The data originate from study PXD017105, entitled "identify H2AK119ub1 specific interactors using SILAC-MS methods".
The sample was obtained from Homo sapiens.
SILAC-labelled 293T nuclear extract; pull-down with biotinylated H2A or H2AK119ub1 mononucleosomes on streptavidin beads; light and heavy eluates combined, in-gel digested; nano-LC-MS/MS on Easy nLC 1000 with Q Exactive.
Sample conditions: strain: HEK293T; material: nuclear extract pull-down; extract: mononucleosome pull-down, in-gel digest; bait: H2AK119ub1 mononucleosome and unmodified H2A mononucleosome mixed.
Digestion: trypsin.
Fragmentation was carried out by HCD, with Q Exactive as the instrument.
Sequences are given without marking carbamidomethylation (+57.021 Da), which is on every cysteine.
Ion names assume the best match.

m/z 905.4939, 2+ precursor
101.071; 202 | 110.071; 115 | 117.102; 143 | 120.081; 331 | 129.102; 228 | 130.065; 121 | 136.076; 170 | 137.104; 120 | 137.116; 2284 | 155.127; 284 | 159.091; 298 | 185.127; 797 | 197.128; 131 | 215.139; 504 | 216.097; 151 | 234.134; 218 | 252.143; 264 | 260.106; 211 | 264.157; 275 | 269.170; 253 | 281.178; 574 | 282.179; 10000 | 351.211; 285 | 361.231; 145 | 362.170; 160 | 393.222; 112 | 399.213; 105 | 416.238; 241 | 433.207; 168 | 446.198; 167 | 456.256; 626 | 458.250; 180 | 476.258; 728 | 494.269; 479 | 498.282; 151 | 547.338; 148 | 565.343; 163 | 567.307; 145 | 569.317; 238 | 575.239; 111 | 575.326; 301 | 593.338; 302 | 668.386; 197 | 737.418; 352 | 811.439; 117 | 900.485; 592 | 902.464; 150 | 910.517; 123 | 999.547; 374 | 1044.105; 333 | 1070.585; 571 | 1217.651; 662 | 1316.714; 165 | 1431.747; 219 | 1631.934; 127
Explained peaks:
120.081: imm F
136.076: imm Y
185.127: y1
215.139: a2
252.143: int(K[Label:13C(6)15N(2)]D)
282.179: y2
351.211: int(K[Label:13C(6)15N(2)]DV)
361.231: b3-H2O
362.170: int(DVF)
433.207: int(DVFA)
476.258: b4-H2O
494.269: b4
498.282: int(K[Label:13C(6)15N(2)]DVF)
565.343: a5
567.307: y5
575.326: b5-H2O
593.338: b5
737.418: y7
811.439: b7
900.485: y8
910.517: b8
999.547: y9
1070.585: y10
1217.651: y11
1316.714: y12
1431.747: y13
Likeliest peptide: EIK[Label:13C(6)15N(2)]DVFAVYGIAVDPR[Label:13C(6)15N(4)], probability 99%
Monoisotopic mass: 1808.9792 Da
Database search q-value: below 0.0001
Source protein: DNA-directed RNA polymerase I subunit RPA1 (POLR1A, O95602)
Residues: 1624-1639
Species: Homo sapiens
Order taken from the database: E1-K3, G10-I11, A12-D14